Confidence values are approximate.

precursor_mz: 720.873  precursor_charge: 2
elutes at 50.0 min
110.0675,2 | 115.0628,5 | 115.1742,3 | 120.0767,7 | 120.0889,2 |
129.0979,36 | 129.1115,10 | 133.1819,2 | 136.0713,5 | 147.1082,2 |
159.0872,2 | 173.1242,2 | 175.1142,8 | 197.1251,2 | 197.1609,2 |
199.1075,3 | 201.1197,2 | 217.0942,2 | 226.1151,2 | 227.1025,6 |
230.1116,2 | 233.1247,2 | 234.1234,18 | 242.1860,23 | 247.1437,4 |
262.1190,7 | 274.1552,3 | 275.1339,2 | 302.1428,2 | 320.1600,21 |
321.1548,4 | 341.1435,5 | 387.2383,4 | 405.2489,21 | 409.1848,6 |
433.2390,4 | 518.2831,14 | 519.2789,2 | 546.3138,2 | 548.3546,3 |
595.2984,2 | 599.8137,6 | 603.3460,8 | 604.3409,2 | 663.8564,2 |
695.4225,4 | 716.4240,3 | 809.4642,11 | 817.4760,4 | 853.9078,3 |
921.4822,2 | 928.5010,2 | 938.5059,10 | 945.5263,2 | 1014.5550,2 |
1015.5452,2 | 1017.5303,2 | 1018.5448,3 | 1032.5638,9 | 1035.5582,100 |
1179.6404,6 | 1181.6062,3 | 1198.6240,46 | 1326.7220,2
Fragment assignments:
mz,ion
433.2390,y4
546.3138,y5 +L
603.3460,y6 +G
716.4240,y7 +L
817.4760,y8 +T
945.5263,y9 +Q
1032.5638,y10 +S
1179.6404,y11 +F
1326.7220,y12 +F
663.8564,y12++
262.1190,b2 +NF
409.1848,b3 +F
928.5010,y9-NH3
1014.5550,y10-H2O
1015.5452,y10-NH3
234.1234,a2
Best match: NFFSQTLGLGTQK [99%]
Elemental formula: C65H101N17O20 | Bonds covered: 9 of 12 | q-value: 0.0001 | From protein: NAD-dependent protein deacetylase sirtuin-2 (SIRT2, F6QK60) | Position in protein: 110-122 | Precursor neutral mass: 1439.731 Da | Stretches of unproven order: G10-K13

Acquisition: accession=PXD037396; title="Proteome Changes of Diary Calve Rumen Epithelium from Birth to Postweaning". Sample species: Bos taurus. Sample details: strain: Holstein; material: rumen epithelium. Enzyme: trypsin. Fragmentation by HCD; spectra measured on Q Exactive HF.